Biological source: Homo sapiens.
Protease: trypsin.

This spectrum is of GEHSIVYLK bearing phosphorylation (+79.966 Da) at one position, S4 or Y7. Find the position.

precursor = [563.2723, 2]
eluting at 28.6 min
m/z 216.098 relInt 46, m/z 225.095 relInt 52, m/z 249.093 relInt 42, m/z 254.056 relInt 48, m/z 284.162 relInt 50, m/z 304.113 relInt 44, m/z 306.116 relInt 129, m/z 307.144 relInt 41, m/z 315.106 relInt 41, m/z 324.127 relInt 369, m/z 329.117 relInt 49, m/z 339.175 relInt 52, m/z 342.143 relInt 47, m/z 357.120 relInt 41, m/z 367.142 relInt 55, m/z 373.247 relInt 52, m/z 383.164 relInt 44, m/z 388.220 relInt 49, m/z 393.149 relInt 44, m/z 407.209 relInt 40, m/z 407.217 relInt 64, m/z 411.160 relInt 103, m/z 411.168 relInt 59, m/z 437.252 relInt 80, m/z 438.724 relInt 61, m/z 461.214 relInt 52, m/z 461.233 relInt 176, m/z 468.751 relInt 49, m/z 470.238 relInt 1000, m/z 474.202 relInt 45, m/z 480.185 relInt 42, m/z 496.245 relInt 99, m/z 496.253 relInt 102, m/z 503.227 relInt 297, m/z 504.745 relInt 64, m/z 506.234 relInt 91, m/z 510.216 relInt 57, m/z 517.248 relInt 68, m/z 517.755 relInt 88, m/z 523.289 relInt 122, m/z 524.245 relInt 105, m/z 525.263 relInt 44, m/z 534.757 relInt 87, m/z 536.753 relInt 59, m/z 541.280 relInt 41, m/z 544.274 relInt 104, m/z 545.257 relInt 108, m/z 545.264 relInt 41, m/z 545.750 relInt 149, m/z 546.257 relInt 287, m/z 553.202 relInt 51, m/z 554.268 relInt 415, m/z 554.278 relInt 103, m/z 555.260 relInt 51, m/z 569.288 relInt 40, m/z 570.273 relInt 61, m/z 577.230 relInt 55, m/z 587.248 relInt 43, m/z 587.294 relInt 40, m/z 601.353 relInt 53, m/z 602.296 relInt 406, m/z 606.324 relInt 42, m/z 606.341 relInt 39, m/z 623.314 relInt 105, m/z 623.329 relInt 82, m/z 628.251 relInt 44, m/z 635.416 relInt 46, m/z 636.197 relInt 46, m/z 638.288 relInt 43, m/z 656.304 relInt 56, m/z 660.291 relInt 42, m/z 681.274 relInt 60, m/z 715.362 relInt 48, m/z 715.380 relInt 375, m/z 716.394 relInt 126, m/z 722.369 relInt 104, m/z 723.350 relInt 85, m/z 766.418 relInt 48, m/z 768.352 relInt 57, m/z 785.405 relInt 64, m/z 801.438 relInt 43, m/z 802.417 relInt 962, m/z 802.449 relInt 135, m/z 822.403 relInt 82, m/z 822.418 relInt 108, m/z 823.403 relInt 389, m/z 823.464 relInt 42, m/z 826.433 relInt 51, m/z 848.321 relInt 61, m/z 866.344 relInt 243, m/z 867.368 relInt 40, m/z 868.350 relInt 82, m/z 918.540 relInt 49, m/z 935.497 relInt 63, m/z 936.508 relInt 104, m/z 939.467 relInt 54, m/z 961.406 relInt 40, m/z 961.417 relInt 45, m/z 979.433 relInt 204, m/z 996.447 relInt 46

There is a fit between y3 at 503.227, y4 at 602.296 and y5 at 715.380 and Y7, and none between y3 at 503.227, y4 at 602.296 and y5 at 715.380 and S4. The position is Y7, as in GEHSIVY[+79.9663]LK.

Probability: 0.99
Marked peaks:
306.116: b3-H2O
324.127: b3
357.120: internal Y[+79.9663]L
383.164: a4
393.149: b4-H2O
411.160: b4
437.252: internal HSIV
461.233: y7-H2O++
470.238: y7++
496.253: a5
503.227: y3
506.234: b5-H2O
524.245: b5
534.757: y8++
554.268: precursor-H2O++
602.296: y4
623.314: b6
715.380: y5
802.417: y6
848.321: b7-H2O
866.344: b7
939.467: y7
961.417: b8-H2O
979.433: b8